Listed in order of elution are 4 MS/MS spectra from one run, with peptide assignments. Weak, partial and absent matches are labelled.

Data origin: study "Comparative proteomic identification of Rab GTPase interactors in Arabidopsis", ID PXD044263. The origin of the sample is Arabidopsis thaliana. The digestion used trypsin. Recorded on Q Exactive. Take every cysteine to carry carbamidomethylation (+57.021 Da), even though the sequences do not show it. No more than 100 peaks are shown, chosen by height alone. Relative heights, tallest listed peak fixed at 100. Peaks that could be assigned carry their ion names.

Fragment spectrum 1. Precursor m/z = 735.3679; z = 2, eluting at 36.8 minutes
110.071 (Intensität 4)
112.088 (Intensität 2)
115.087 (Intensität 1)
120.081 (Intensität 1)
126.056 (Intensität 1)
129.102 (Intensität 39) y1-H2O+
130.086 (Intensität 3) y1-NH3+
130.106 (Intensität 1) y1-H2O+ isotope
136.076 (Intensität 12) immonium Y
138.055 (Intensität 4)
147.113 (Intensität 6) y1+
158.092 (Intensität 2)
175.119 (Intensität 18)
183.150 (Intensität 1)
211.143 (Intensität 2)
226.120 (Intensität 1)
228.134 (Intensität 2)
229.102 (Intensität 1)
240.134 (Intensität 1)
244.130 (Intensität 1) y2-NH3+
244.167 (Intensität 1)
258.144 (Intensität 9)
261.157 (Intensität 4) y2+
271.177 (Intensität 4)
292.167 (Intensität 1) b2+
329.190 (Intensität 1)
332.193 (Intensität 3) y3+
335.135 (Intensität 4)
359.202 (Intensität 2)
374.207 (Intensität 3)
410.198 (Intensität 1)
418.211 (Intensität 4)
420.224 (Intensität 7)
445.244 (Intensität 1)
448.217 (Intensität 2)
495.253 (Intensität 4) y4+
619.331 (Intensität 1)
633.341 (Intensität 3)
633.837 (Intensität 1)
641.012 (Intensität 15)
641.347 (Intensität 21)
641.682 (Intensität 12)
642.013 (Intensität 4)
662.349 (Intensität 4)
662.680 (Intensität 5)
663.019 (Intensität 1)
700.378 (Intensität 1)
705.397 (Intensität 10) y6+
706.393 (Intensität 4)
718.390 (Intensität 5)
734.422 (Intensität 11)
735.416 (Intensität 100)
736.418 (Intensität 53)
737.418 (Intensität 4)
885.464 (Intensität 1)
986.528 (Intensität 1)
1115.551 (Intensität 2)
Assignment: YKDGDSVPLYANK, 85%
Modified residues: none | Backbone bonds with an ion: 6 of 12 | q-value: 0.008 | Neutral mass: 1468.721 Da

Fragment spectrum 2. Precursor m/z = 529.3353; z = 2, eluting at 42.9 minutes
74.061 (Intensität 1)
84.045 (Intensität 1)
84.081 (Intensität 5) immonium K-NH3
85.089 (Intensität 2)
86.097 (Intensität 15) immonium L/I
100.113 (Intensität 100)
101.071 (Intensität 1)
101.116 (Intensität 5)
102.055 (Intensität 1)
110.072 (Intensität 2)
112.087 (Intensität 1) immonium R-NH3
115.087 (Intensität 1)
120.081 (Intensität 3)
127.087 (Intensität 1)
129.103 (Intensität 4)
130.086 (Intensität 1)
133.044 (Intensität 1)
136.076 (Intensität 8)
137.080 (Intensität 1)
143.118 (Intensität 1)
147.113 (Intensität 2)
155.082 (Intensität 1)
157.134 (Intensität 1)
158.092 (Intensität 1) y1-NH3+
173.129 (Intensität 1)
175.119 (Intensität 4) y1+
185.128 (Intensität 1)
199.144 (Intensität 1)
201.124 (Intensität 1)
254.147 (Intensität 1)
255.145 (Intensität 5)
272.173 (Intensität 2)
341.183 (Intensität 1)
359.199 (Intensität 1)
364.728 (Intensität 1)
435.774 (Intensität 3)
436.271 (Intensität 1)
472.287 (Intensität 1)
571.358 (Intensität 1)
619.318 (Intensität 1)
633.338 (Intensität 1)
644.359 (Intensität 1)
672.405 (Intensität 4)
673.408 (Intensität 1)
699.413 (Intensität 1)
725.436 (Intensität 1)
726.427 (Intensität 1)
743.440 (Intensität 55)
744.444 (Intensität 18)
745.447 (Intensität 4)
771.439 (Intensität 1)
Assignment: KWVSLIRR, 35%
Neutral mass: 1056.656 Da

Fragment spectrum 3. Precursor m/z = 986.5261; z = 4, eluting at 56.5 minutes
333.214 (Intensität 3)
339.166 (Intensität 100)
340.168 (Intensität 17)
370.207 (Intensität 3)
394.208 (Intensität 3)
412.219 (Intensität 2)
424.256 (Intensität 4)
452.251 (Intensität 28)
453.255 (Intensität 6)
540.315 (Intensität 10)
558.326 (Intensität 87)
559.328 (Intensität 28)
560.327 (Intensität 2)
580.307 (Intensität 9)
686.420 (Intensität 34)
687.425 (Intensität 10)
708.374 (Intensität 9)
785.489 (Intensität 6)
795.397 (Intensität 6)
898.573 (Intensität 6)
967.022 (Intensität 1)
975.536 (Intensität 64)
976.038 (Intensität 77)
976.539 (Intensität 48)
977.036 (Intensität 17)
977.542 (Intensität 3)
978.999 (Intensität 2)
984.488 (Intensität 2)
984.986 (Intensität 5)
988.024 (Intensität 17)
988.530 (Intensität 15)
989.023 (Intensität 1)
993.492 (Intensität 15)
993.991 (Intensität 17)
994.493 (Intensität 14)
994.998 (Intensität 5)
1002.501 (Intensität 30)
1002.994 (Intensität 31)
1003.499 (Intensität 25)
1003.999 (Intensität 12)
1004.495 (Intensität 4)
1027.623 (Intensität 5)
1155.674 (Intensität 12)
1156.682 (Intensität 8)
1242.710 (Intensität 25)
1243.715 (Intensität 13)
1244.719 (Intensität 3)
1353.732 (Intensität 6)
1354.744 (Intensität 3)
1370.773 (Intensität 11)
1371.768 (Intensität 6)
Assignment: unidentified
Neutral mass: 3942.075 Da

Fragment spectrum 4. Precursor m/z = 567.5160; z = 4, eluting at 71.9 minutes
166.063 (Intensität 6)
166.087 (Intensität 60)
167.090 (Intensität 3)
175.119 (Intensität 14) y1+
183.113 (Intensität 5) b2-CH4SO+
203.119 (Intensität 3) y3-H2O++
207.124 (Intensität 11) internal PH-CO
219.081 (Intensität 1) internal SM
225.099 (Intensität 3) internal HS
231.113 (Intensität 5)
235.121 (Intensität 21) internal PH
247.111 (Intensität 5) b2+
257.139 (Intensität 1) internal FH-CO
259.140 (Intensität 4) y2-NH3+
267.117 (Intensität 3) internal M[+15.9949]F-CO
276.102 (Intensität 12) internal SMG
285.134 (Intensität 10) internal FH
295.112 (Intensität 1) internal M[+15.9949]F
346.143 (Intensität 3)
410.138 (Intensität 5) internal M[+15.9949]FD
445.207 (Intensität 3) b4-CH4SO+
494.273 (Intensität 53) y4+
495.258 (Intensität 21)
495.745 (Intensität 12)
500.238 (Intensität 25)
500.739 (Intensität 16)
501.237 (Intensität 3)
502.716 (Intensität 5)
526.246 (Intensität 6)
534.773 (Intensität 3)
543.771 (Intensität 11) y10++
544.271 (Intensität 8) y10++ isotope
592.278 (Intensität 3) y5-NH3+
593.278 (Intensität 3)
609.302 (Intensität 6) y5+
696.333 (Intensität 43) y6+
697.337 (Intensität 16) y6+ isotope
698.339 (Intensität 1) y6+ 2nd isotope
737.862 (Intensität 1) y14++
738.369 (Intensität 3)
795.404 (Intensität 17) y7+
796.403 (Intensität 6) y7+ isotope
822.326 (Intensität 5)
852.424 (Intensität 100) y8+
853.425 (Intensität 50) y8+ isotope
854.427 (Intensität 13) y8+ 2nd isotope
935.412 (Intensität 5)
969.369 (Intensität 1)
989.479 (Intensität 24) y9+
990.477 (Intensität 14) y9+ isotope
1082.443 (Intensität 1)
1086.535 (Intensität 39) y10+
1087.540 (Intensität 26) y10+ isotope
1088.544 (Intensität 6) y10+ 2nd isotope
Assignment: VM[+15.9949]FDFHSMGLPHGVSDAFTR, 90% or VMFDFHSM[+15.9949]GLPHGVSDAFTR, 5%
Same sequence; the site is what is uncertain.
Modified residues: oxidation on M2 | Backbone bonds with an ion: 10 of 19 | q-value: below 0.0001 | Neutral mass: 2266.035 Da